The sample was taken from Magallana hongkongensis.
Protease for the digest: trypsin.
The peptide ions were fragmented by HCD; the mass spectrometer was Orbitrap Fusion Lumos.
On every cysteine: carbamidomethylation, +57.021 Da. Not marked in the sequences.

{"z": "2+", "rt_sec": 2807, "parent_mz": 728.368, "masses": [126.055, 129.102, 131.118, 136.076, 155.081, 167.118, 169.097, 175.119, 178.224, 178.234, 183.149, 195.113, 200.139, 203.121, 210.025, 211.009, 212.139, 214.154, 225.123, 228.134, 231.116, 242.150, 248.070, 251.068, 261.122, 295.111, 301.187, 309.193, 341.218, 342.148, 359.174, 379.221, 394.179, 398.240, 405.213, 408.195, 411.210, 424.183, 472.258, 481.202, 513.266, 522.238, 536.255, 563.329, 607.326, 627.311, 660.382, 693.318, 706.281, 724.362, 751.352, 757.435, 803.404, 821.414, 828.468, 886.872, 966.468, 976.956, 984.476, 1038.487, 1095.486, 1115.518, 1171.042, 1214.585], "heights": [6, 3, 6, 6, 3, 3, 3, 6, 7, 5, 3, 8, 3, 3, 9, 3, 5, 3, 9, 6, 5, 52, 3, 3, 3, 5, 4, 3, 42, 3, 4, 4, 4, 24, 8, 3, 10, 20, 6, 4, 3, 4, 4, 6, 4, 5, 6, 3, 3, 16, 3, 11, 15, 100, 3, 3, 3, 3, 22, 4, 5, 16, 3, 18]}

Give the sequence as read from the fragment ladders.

A precursor at m/z 728.368 with charge 2+ means a neutral mass of 1454.721 Da.

y ladder, read from the C-terminal end, beginning with water plus a proton (19.018):
y(n) 398.240: +379.222 = a gap that this step does not resolve
y(n) 513.266: +115.026 = a gap consistent with D
y(n) 627.311: +114.045 = a gap consistent with N, or G + G
y(n) 724.362: +97.051 = P
y(n) 821.414: +97.052 = P
y(n) 984.476: +163.062 = Y
y(n) 1214.585: +230.109 = tentatively E + T, or M + V, order unknown
From the final y ion to the full peptide (MH+): 241.14 = tentatively L/I + Q, order unknown

From the N-terminus, the b series, with one proton (1.007) as its origin:
b2 242.150: +241.143 = tentatively L/I + Q, order unknown
b3 341.218: +99.068 = V
b4 472.258: +131.040 = M
b(n) 1115.518: +643.260 = a gap that this step does not resolve
The whole peptide (MH+ - H2O) lies 322.20 above the last b ion, matching a gap that this step does not resolve

The complement of y 398.240 lies 57.02 from b 1115.518: G

Putting the steps together: (241.143 Da)VMYPP(114.045 Da)(115.026 Da)G(322.20 Da). This is not a full sequence.

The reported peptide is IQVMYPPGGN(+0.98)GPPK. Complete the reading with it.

- IQ: calculated 241.143, observed 241.143
- GG: calculated 114.043, observed 114.045
- N(+0.98): calculated 115.027, observed 115.026
- PPK: calculated 322.200, observed 322.20
The peptide's calculated mass is 1454.723 Da.

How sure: very strong, 99%
Fragment annotation: y1-18 = 129.102, immonium Y = 136.076, int. PG = 155.081, int. PP-28 = 167.118, int. PP = 195.113, int. QV-28 = 200.139, int. VM-28 = 203.121, a2 = 214.154, b2-17 = 225.123, int. QV = 228.134, int. VM = 231.116, b2 = 242.150, int. YP = 261.122, int. MY = 295.111, b3 = 341.218, int. QVM = 359.174, int. VMY = 394.179, y4 = 398.240, y9^2 = 411.210, int. PPGGN(+0.98) = 424.183, b4 = 472.258, int. PPGGN(+0.98)G = 481.202, y5 = 513.266, int. QVMY = 522.238, y7 = 627.311, y8 = 724.362, y9 = 821.414, y10 = 984.476, b11 = 1115.518, y12 = 1214.585